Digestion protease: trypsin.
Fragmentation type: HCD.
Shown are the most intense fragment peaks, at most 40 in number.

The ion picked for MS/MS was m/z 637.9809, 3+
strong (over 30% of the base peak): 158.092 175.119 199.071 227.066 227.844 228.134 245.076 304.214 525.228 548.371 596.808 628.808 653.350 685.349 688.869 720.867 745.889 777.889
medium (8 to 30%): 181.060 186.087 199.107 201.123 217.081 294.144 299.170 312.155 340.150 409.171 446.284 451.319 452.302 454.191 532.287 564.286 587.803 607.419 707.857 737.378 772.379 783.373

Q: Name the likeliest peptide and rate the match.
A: EDINAIEM(+15.99)EEDK(+304.21)R
Estimated confidence: 99%
Competing matches: none

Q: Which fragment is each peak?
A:
b2 245.076
y9-64^2 688.869
y7^2 628.808
y10-64^2 745.889
y7-64^2 596.808
b2-18 227.066
y8-64^2 653.350
y2^2 304.214
y10^2 777.889
y9^2 720.867
y8^2 685.349
b5-18 525.228
y1 175.119
y1-17 158.092
internal-IN 228.134
internal-NA 186.087
a2 217.081
y6^2 564.286
y6-64^2 532.287
internal-INA 299.170
y2 607.419
b4-18 454.191
b3-18 340.150

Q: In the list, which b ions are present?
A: b2.